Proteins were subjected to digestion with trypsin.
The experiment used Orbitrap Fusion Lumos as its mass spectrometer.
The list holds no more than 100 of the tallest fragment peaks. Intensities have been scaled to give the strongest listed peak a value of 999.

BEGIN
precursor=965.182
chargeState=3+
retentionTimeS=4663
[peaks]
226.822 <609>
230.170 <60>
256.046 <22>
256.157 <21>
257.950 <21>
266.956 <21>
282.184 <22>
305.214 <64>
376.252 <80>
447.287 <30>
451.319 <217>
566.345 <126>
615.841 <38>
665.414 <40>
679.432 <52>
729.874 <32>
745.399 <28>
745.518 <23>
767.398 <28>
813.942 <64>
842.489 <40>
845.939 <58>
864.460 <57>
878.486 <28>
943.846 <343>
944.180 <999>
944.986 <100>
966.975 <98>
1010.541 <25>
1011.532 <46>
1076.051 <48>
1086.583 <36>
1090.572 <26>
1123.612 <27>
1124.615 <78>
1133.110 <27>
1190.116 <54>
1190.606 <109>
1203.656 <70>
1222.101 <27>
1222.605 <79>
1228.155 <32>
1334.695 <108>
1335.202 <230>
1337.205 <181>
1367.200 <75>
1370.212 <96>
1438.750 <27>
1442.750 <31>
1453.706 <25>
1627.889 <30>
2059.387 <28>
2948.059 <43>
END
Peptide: (tmtpro)-AAM(ox)ESGVATRPIADFDVYIDK(tmtpro) - fairly confident
Monoisotopic mass: 2892.5188 Da
Share of listed intensity explained: 44%
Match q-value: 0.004
Precursor neutral mass: 2892.524 Da
Residues the ladder does not order: M3-T9, R10-D14, F15-V17
Peaks accounted for: 451.319 y1 | 566.345 y2 | 679.432 y3 | 842.489 y4 | 1203.656 y7 | 878.486 y12^2+ | 376.252 b1 | 447.287 b2 | 845.939 b14^2+ | 1222.101 b20^2+ | 943.846 prec-CH4SO^3+ | 305.214 whole tag | 944.180 prec-CH4SO^3+ M+1
Probable co-eluting peptide: (tmtpro)-ITESEFLWQHNQDPMAVDK(tmtpro), charge 3, m/z 966.16; its peaks: 665.414 y3 | 864.460 b5 | 1011.532 b6 | 1124.615 b7 | 1438.750 b9